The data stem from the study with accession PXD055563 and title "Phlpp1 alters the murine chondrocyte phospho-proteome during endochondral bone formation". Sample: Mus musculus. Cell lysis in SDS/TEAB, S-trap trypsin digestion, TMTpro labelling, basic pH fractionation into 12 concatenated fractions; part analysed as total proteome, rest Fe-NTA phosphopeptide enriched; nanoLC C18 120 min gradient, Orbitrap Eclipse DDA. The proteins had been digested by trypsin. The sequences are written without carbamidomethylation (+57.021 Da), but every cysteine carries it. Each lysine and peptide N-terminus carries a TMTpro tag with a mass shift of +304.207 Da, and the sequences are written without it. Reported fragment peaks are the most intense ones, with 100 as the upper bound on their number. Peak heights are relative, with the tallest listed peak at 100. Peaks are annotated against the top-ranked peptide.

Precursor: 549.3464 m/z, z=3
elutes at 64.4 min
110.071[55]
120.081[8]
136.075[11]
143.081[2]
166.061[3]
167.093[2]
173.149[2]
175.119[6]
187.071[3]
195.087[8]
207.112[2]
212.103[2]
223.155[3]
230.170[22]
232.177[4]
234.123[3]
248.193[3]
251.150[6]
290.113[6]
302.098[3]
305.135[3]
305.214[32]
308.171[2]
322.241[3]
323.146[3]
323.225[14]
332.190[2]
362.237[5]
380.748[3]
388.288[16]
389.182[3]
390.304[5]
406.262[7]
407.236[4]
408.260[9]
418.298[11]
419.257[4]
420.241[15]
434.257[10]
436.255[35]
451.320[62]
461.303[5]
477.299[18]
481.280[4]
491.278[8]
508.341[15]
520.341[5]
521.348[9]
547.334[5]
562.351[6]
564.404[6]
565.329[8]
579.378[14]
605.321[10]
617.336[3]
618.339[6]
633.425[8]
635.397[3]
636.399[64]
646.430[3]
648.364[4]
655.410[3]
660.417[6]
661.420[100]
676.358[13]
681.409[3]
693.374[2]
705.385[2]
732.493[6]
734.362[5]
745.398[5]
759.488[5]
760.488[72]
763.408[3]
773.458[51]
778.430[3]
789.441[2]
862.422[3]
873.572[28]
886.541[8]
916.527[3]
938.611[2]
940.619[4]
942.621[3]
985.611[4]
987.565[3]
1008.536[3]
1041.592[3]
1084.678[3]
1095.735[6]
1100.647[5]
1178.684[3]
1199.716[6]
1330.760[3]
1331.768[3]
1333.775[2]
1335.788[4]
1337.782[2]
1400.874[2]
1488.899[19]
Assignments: 451.320 is y1 +K; 579.378 is y2 +Q; 636.399 is y3 +G; 773.458 is y4 +H; 886.541 is y5 +L; 985.611 is y6 +V; 406.262 is b1 +T; 477.299 is b2 +A; 661.420 is b4 +AL; 760.488 is b5 +V; 873.572 is b6 +L; 562.351 is y2-17; 1178.684 is b9-17; 520.341 is a3; 633.425 is a4; 732.493 is a5; 143.081 is int AA; 167.093 is int HG-28; 195.087 is int HG; 223.155 is int LH-28; 251.150 is int LH; 308.171 is int LHG; 323.146 is int HGQ; 110.071 is imm. H; 305.214 is whole tag
Best match: TAALVLHGQK [confident]
PTMs: only the fixed ones
Theoretical neutral mass: 1645.0172 Da
Error: +0.1 ppm
Matched intensity: 56%
Backbone bonds with an ion: 8 of 9
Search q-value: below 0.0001
Stretches of unproven order: A3-L4